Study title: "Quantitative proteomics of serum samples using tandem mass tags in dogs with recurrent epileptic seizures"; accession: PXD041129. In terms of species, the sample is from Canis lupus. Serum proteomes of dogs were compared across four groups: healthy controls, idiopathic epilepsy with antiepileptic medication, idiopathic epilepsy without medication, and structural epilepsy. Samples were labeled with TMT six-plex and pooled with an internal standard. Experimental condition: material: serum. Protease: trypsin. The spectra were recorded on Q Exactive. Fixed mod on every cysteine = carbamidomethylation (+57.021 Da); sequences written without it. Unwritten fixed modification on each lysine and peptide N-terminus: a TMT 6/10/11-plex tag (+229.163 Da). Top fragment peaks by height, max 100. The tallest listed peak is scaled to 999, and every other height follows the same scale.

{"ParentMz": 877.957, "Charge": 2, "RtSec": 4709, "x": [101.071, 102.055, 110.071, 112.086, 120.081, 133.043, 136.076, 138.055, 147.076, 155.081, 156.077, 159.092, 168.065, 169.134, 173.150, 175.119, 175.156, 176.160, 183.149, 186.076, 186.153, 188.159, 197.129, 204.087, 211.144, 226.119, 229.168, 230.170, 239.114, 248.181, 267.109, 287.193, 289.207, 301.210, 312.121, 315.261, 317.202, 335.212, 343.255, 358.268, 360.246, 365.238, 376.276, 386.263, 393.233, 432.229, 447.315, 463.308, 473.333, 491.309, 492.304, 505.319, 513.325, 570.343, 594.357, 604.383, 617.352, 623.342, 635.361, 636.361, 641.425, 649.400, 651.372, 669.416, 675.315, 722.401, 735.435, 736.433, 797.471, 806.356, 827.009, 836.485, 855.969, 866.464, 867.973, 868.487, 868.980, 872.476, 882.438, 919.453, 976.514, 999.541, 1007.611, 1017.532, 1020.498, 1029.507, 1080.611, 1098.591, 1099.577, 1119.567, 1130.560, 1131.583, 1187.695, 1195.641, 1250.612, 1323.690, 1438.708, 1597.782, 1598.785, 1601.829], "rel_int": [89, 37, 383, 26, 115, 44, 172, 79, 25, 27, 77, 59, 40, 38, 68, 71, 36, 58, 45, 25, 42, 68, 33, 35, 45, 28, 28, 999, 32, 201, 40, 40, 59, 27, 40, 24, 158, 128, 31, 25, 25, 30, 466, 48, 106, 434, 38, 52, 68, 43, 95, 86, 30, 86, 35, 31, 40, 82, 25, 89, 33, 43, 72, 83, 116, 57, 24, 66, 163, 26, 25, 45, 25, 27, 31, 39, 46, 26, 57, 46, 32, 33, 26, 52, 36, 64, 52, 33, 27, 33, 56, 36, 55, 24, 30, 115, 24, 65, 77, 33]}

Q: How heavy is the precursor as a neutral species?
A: 1753.899 Da, which is the difference m/z − 1.00728 multiplied by 2.

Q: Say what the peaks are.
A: y1 (376.276); y2 (505.319); y3 (636.361); y4 (735.435); y5 (836.485); y7 (1080.611); y8 (1195.641); y9 (1323.690); y10 (1438.708); b1 (317.202); b2 (432.229); b4 (675.315); b5 (806.356); b6 (919.453); b7 (1020.498); b8 (1119.567); b9 (1250.612); y1-H2O (358.268); a1 (289.207); imm Q (101.071); imm E (102.055); tag ion (230.170)

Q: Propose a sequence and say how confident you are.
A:
1. SN[+0.9840]QDMLTVMEK 99%

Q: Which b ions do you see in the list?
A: b1, b2, b4, b5, b6, b7, b8 and b9.

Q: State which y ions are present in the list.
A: y1, y2, y3, y4, y5, y7, y8, y9 and y10.